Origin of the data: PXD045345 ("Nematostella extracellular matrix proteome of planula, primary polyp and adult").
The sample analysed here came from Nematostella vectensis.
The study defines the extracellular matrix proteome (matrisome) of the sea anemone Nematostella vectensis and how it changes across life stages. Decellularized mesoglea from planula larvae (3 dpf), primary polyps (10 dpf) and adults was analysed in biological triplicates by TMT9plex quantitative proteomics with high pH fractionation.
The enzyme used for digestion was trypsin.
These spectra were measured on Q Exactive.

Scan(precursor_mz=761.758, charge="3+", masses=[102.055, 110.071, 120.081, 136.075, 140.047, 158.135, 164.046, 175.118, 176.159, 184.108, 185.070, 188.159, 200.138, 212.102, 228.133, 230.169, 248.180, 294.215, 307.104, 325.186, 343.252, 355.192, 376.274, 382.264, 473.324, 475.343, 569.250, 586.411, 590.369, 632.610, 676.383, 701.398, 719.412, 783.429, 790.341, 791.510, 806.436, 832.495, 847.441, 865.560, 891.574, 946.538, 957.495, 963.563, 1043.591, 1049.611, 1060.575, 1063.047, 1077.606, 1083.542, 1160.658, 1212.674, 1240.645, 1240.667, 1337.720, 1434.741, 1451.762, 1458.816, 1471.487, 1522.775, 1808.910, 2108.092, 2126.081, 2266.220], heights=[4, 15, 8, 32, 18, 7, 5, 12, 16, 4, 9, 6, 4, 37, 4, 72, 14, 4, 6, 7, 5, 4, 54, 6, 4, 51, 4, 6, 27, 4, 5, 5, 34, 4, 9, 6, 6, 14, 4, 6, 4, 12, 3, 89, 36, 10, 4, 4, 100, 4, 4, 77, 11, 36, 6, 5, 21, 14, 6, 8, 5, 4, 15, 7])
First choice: [+229.1629]-K[+229.1629]GFGDNYPNIEDVK[+229.1629]
Confidence: 99%
Elemental formula: C95[13C]12H166N21[15N]3O30; Order not fixed by the main ion series: G2-F3, G4-D5
Interpreted peaks: b(6) at 1077.61, b(5) at 963.56, a(7) at 1212.67, intact tag at 230.17, y(1) at 376.27, y(2) at 475.34, int(PN) at 212.10, y(7) at 1043.59, b(7) at 1240.67, y(4) at 719.41, imm(Y) at 136.08, y(3) at 590.37, b(9) at 1451.76, y(5) at 832.50, y(6) at 946.54, a(6) at 1049.61, imm(F) at 120.08, int(PNI) at 325.19, b(8) at 1337.72, b(3) at 791.51, b(9)-NH3 at 1434.74, y(4)-H2O at 701.40, b(12) at 1808.91, int(PN-CO) at 184.11, int(NI-CO) at 200.14, int(PNIED) at 569.25, b(6)-NH3 at 1060.58, imm(E) at 102.06, b(1) 2+ at 294.22, int(NI) at 228.13, b(11) 2+ at 847.44